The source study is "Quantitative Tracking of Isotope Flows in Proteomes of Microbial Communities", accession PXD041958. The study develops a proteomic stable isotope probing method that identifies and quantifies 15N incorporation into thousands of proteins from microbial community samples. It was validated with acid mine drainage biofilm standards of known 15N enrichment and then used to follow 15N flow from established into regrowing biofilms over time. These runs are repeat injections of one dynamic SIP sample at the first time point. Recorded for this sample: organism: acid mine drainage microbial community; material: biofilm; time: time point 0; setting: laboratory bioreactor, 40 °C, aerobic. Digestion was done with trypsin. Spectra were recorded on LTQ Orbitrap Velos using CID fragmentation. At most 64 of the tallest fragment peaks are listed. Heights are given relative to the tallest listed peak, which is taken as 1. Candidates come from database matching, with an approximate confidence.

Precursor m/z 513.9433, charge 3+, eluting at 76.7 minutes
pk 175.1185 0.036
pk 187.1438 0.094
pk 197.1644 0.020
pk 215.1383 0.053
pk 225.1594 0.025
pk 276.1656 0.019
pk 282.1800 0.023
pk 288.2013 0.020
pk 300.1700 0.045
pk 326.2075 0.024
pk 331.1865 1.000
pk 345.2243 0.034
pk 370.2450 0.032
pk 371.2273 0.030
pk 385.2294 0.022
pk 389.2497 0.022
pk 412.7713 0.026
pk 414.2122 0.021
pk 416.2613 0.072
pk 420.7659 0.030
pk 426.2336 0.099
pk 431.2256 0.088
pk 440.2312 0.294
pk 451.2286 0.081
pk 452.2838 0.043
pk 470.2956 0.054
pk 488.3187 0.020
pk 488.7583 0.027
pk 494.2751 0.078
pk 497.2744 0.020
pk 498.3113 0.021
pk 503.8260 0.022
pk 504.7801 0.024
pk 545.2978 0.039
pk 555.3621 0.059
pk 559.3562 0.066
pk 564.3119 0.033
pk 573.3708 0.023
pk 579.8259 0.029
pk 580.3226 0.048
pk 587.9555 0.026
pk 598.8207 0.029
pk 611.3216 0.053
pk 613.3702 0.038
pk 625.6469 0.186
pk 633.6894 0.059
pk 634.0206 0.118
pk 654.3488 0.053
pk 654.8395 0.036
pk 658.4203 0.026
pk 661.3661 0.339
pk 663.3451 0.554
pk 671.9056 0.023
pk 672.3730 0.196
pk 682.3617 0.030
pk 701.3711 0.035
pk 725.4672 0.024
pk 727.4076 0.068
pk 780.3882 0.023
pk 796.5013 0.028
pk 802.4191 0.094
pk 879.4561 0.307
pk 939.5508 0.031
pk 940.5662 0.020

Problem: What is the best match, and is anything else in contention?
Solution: TLEQ(deam)HLGVPLFER
Match probability: 95%

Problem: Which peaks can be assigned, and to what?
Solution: {"175.1185": "y1", "187.1438": "a2", "215.1383": "b2", "331.1865": "y5++", "431.2256": "b8-H2O++", "440.2312": "b8++", "451.2286": "y3", "488.7583": "b9++", "545.2978": "b10++", "564.3119": "y4", "598.8207": "y10++", "661.3661": "y5", "663.3451": "y11++", "780.3882": "b7", "879.4561": "b8"}

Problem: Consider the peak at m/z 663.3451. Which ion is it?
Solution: Peak m/z 663.3451 -> y11++: the last 11 residues (EQHLGVPLFER), charge 2+.

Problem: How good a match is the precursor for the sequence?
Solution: Compared with the calculated m/z (513.9437), the error amounts to -0.8 ppm.

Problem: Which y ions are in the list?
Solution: y1, y3, y4, y5, y10 and y11.

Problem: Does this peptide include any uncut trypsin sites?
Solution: Missed cleavages: none.